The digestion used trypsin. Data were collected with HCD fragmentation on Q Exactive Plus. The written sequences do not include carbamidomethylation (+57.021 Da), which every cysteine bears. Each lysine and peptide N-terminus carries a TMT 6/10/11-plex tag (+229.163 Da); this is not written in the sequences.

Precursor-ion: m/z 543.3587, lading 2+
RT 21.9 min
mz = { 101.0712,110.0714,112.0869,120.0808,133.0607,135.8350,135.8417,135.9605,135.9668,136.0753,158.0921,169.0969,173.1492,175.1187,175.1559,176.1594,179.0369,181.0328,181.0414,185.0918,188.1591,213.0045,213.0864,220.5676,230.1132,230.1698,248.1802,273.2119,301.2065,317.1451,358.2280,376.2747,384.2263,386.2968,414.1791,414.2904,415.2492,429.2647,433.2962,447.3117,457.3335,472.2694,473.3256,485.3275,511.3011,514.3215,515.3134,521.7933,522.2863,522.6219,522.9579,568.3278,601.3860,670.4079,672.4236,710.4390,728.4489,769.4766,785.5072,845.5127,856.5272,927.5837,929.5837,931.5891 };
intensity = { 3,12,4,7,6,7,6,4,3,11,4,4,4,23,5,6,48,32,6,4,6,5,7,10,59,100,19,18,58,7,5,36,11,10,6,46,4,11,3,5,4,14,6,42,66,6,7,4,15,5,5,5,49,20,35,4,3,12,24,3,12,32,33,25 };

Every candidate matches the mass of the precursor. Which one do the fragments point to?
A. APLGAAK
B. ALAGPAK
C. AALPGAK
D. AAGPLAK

B, ALAGPAK.

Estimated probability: 0.90
Fragment assignments: 230.17: tag ion | 273.21: a1 | 301.21: b1 | 376.27: y1 | 386.30: a2 | 414.29: b2 | 447.31: y2 | 457.33: a3 | 485.33: b3 | 601.39: y4 | 672.42: y5 | 710.44: b6 | 785.51: y6